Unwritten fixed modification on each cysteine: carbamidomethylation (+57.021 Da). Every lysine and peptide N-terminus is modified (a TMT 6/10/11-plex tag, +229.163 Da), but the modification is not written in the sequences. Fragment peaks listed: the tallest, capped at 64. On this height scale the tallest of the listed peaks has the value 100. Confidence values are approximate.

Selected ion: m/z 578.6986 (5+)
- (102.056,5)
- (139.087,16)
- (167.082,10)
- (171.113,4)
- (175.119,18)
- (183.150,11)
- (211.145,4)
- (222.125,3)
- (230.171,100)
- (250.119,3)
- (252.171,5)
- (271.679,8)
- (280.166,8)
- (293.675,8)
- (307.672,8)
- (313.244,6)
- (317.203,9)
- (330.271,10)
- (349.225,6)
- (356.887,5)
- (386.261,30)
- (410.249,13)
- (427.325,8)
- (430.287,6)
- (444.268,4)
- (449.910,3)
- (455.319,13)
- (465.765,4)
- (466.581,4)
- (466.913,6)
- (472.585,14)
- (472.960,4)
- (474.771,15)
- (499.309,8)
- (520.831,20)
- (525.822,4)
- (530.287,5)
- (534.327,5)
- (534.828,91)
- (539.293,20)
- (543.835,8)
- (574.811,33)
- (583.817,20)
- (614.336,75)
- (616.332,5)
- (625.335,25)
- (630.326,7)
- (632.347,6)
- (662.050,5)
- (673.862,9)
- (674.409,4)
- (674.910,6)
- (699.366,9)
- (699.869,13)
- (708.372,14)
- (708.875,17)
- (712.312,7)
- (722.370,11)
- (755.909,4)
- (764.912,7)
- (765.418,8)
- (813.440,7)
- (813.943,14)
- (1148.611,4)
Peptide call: SLS(+79.97)DPKPLS(+79.97)PTAEESAKER
Certainty: 0.98
Also possible: nothing close
PTMs: phosphorylation on S3 and phosphorylation on S9
Formula: C110[13C]12H206N27[15N]3O45P2
Calculated monoisotopic mass: 2888.4542 Da
Precursor mass error: +0.8 ppm
Matched intensity: 67%
Bond coverage: 12 of 18
Source protein: Protein bassoon (Bsn, O88737)
Residues: 2858-2876
Protein's organism: Mus musculus
Order taken from the database: S3-D4, P5-K6, L8-S9, S15-E18
Matched peaks: imm E 102.056, y1 175.119, PL-CO internal 183.150, PL internal 211.145, whole tag 230.171, b1 317.203, y5++ 410.249, PK-CO internal 427.325, b2 430.287, PK internal 455.319, y6-H2O++ 465.765, y6++ 474.771, b3-H3PO4 499.309, y7-H2O++ 530.287, b6-H3PO4++ 534.828, y7++ 539.293, y8++ 574.811, b6++ 583.817, b4-H3PO4 614.336, y9-H2O++ 616.332, y9++ 625.335, b7++ 632.347, y10++ 673.862, y11-H3PO4++ 708.372, y11-H3PO4++ iso1 708.875, b4 712.312, y12-H3PO4++ 764.912, y12-H3PO4++ iso1 765.418, y13-H3PO4++ 813.440, y8 1148.611

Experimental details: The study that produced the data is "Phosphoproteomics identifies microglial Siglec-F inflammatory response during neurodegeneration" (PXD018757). The sample comes from Mus musculus. Conditions of this sample: method: TMT labelled, phosphopeptide enrichment, LC-MS/MS. Peptides were generated by digestion with trypsin. Which fragmentation method? HCD.